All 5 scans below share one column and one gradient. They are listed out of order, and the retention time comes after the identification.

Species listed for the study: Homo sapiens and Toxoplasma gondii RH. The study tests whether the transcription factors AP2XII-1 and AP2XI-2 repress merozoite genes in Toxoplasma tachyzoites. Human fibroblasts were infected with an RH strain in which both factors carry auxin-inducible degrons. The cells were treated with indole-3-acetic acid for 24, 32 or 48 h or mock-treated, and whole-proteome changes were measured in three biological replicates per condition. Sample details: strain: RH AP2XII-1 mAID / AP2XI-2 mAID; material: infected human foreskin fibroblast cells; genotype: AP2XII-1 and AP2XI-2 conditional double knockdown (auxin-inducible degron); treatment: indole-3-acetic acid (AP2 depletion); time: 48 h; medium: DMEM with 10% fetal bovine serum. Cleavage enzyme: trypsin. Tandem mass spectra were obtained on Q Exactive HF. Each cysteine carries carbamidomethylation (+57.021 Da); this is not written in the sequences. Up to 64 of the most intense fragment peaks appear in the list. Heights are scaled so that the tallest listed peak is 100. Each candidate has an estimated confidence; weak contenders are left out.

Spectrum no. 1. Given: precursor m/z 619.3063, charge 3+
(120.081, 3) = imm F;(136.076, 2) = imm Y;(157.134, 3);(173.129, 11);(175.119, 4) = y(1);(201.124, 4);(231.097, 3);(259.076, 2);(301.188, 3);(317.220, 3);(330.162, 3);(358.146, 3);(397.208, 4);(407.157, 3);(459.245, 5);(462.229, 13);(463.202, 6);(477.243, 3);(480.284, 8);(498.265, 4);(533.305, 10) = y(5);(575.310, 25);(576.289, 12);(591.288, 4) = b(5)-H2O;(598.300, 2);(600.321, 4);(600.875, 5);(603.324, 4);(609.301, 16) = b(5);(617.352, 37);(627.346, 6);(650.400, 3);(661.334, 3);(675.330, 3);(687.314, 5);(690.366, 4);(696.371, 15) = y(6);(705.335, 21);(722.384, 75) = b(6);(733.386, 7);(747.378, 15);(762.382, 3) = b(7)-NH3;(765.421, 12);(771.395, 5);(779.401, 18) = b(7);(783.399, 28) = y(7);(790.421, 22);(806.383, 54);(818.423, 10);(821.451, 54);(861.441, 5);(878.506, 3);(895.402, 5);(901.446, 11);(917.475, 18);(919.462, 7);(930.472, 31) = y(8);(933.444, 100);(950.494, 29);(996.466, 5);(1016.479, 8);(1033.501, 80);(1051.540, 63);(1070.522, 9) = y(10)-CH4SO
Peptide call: HITEQIGM[Oxidation]FSYTGLSR (prob. 0.99)
Likely also present: ALTEVFIASER, 2+, precursor 618.34. Ions: y(4) 462.229, y(7) 821.451, y(8) 950.494, y(9) 1051.540
Elution time: 106.8 minutes

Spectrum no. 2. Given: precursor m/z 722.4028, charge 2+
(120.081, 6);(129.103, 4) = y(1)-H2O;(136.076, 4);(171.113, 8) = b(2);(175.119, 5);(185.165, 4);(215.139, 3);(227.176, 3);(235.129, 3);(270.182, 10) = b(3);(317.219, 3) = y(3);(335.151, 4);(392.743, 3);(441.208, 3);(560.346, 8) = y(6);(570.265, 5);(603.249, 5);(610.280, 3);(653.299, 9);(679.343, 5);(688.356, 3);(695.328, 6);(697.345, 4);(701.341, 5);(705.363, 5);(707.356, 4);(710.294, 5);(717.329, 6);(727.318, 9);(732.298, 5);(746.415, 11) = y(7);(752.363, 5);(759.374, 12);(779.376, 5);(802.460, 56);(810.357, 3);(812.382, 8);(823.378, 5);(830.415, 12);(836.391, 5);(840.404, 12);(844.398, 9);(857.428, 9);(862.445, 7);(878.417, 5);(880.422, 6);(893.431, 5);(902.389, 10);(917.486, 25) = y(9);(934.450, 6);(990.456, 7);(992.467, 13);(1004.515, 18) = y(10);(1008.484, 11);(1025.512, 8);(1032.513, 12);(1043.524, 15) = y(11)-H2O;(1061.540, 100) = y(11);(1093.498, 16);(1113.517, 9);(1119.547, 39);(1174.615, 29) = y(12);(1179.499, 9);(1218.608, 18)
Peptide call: VAVIGSGNWGSVIGK (prob. 0.99)
Elution time: 146.4 minutes

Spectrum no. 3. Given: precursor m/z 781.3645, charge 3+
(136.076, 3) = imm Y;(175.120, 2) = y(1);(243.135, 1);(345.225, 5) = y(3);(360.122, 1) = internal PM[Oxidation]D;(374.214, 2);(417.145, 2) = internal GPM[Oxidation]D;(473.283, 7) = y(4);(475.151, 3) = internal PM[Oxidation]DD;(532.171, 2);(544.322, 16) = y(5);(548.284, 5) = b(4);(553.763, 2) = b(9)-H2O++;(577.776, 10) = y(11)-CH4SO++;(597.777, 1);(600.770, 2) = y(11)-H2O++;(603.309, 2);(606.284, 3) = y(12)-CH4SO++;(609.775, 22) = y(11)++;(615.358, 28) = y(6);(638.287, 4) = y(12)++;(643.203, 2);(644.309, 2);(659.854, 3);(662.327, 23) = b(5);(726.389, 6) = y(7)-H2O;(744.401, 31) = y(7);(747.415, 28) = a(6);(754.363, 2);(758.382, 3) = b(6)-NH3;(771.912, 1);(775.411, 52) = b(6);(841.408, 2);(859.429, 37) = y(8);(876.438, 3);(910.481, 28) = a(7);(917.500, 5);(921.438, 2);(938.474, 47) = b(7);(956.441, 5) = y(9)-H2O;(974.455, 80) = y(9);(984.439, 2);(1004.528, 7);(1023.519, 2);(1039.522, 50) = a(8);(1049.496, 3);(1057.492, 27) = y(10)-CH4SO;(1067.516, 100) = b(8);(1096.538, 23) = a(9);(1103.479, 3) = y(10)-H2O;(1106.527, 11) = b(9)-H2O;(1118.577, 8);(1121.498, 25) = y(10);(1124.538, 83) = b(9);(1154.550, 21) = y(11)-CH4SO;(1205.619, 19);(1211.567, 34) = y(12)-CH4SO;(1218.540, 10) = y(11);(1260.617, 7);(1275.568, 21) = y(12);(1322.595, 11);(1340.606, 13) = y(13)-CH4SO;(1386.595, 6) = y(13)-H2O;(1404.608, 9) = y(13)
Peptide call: YRVENLYEGPM[Oxidation]DDEAAQGIR (prob. 0.99)
Elution time: 78.8 minutes

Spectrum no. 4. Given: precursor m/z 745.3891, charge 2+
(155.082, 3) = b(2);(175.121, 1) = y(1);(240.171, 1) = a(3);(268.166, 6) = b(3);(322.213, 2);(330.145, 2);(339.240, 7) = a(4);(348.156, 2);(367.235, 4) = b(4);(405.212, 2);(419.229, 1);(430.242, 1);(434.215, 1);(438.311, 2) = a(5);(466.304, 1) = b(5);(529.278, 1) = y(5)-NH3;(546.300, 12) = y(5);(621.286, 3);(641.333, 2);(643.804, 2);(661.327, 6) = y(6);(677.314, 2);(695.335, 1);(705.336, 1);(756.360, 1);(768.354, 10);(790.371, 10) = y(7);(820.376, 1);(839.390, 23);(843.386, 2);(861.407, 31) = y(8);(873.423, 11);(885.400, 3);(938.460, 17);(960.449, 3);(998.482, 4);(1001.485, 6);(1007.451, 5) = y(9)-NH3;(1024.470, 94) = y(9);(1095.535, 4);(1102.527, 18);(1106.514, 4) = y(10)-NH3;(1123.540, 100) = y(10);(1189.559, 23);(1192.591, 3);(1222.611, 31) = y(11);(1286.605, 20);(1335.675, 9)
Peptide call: GPLVVYAEDNGVTR (prob. 0.99)
Elution time: 75.9 minutes

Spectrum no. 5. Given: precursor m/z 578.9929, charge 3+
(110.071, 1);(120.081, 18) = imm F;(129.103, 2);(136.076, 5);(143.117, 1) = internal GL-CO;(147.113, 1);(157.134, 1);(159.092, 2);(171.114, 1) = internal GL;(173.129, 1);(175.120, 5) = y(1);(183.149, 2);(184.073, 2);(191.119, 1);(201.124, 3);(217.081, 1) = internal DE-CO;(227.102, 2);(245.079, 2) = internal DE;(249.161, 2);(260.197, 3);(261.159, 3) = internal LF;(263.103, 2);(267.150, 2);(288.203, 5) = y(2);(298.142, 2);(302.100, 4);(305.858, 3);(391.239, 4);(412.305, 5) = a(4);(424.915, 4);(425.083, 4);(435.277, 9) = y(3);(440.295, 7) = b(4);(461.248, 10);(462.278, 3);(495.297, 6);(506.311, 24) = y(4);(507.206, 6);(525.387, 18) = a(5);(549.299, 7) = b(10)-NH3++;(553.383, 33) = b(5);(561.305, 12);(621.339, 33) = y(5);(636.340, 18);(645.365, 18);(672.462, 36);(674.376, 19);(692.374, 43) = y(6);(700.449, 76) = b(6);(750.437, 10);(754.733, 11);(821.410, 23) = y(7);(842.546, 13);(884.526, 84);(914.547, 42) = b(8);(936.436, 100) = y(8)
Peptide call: RGLLLFVDEADAFLR (prob. 0.99)
Elution time: 306.5 minutes